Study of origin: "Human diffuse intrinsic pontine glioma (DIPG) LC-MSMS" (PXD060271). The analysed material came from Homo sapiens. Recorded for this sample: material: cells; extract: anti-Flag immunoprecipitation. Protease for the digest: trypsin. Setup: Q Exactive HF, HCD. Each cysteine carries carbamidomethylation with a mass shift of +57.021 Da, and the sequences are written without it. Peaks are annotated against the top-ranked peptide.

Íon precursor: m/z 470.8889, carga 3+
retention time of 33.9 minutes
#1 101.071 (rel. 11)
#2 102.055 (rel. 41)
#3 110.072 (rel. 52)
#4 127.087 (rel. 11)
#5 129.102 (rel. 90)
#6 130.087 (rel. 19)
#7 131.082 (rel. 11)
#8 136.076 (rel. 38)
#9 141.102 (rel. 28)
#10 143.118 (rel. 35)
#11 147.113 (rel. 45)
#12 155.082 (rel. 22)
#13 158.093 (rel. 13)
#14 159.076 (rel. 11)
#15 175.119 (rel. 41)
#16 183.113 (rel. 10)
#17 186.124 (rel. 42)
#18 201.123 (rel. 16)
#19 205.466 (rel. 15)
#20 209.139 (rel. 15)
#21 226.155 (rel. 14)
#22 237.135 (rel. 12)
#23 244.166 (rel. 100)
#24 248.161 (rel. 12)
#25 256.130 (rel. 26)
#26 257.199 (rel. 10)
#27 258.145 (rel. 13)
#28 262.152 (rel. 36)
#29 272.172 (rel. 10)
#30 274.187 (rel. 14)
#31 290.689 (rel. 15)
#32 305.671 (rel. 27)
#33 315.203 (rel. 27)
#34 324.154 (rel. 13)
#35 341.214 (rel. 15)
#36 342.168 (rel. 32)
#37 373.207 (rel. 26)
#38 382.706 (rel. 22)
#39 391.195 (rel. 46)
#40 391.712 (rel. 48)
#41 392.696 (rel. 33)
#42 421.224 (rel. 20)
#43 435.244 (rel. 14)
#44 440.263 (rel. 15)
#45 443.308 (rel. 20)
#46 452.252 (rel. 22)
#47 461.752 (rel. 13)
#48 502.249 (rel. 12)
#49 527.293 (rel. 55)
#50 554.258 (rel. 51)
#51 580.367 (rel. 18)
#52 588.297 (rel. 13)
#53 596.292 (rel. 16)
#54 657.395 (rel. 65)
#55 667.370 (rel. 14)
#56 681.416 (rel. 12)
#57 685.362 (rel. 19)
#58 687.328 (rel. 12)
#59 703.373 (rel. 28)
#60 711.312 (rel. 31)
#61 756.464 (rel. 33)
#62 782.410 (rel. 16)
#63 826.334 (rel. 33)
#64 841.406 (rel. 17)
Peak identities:
m/z 175.119: y1
m/z 262.152: y2
m/z 391.195: y3
m/z 554.258: y4
m/z 158.093: y1-NH3
m/z 596.292: b5-H2O
m/z 101.071: Imm-Q
m/z 102.055: Imm-E
m/z 136.076: Imm-Y
Top candidate: KLEDQNEYESR (0.90)
PTMs: none
Calculated monoisotopic mass: 1409.6423 Da
Intensity explained: 18%
Protein match: Oxysterol-binding protein-related protein 9 (OSBPL9, Q96SU4)
Residues: 656-666
Protein's organism: Homo sapiens
Measured neutral mass: 1409.645 Da